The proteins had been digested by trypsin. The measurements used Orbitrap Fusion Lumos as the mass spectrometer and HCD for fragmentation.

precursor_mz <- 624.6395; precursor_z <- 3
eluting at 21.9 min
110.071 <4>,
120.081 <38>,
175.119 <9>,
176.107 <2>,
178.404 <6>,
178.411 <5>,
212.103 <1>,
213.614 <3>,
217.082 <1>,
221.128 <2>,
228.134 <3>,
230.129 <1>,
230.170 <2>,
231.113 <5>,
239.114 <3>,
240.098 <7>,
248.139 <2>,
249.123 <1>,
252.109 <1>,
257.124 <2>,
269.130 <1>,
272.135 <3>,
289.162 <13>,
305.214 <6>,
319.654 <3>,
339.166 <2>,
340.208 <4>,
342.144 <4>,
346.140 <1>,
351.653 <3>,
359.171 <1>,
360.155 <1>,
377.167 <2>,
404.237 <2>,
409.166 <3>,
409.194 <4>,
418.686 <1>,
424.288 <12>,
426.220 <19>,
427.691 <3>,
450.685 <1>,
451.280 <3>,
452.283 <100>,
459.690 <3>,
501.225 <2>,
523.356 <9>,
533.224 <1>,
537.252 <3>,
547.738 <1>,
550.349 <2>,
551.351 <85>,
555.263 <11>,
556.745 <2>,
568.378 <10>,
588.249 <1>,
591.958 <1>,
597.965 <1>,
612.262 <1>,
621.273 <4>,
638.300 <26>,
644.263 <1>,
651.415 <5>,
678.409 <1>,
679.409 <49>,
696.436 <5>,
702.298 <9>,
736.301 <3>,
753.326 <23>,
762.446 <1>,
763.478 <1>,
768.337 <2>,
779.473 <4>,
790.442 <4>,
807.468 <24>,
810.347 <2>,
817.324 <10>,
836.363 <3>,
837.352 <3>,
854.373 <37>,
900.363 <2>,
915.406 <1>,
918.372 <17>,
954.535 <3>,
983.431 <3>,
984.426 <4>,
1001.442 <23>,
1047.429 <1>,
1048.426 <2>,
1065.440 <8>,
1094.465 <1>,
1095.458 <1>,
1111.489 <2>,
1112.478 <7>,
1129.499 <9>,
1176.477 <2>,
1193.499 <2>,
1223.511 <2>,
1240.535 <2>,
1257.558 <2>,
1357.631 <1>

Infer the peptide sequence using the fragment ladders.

The neutral mass of the precursor (m/z 624.6395, 3+) is 1870.897 Da.

y-ion series, C-terminus onward, starting at 19.018 (water plus a proton):
y1 175.119: +156.101 = R
y2 289.162: +114.043 = N
y3 426.220: +137.058 = H
y4 555.263: +129.043 = E
y5 702.298: +147.035 = M(+15.99)
y6 817.324: +115.026 = D
y7 918.372: +101.048 = T
y8 1065.440: +147.068 = F
y9 1193.499: +128.059 = Q
From the final y ion to the full peptide (MH+): 678.40 = an unread stretch

b ladder (N-terminus first), start = proton (1.007):
b1 452.283: +451.276 = F with the terminal +304.21
b2 551.351: +99.068 = V
b3 679.409: +128.058 = Q
b4 807.468: +128.059 = Q
b5 954.535: +147.067 = F

Sequence matched: [+304.2071]-FVQQFTDM[+15.9949]EHNR (theoretical mass 1870.896 Da).

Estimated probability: 99%
Peak annotations: 110.071 imm H; 120.081 imm F; 175.119 y1; 213.614 y3^2; 217.082 internal TD; 221.128 internal FT-CO; 228.134 internal VQ; 231.113 internal FT-H2O; 249.123 internal FT; 252.109 internal HN; 257.124 internal QQ; 269.130 y4-H2O^2; 272.135 y2-NH3; 289.162 y2; 305.214 tag ion; 319.654 y5-CH4SO^2; 351.653 y5^2; 377.167 y6-CH4SO^2; 409.166 y6^2; 409.194 y3-NH3; 424.288 a1; 426.220 y3; 427.691 y7-CH4SO^2; 450.685 y7-H2O^2; 452.283 b1; 459.690 y7^2; 501.225 y8-CH4SO^2; 523.356 a2; 533.224 y8^2; 537.252 y4-H2O; 551.351 b2; 555.263 y4; 588.249 y9-H2O^2; 638.300 y5-CH4SO; 651.415 a3; 679.409 b3; 702.298 y5; 753.326 y6-CH4SO; 779.473 a4; 790.442 b4-NH3; 807.468 b4; 817.324 y6; 854.373 y7-CH4SO; 900.363 y7-H2O; 918.372 y7; 954.535 b5; 1001.442 y8-CH4SO; 1047.429 y8-H2O; 1048.426 y8-H2O isotope; 1065.440 y8; 1129.499 y9-CH4SO; 1176.477 y9-NH3; 1193.499 y9; 1257.558 y10-CH4SO